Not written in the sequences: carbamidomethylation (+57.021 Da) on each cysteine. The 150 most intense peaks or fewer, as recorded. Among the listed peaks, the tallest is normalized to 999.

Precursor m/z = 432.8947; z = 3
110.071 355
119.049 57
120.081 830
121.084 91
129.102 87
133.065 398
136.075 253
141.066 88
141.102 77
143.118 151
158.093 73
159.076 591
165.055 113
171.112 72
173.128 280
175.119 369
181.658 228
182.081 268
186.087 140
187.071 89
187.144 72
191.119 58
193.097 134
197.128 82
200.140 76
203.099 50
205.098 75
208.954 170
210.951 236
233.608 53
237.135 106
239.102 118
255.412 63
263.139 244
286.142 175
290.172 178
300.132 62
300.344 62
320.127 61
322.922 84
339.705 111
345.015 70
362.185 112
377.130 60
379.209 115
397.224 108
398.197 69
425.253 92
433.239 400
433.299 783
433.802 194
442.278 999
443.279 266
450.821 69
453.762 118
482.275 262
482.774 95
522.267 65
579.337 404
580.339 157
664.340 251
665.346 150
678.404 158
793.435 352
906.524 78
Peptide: DAFGLDVHPAVR
Chance of being right: 99%
Mods: none; Elemental formula: C58H89N17O17; Matched intensity: 52%; Backbone bonds with an ion: 8 of 11; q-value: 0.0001; From protein: Uncharacterized protein Rv3785 (Rv3785, P9WKX1); Position in protein: 200-211; Precursor neutral mass: 1295.662 Da; Order taken from the database: D1-A2, P9-V11
Peak annotations:
mz,ion
442.278,y4
120.081,immonium F
159.076,a2
579.337,y5
175.119,y1
110.071,immonium H
793.435,y7
443.279,y4 M+1
482.275,y9++
290.172,y5++
286.142,int(GLD)
678.404,y6
580.339,y5 M+1
143.118,int(GL-CO)
453.762,y8++
339.705,y6++
397.224,y7++
237.135,int(VH)
482.774,y9++ M+1
425.253,y4-NH3
121.084,immonium F M+1
187.071,b2
906.524,y8
205.098,int(FG)
158.093,y1-NH3
171.112,int(GL)

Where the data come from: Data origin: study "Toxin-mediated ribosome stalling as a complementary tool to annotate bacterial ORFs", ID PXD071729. Organism: Mycobacterium tuberculosis H37Rv. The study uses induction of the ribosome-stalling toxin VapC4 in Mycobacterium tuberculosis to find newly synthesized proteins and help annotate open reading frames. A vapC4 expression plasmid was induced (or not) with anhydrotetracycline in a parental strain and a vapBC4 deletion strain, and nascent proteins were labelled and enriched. Protease for the digest: trypsin. Instrument of acquisition: Orbitrap Eclipse.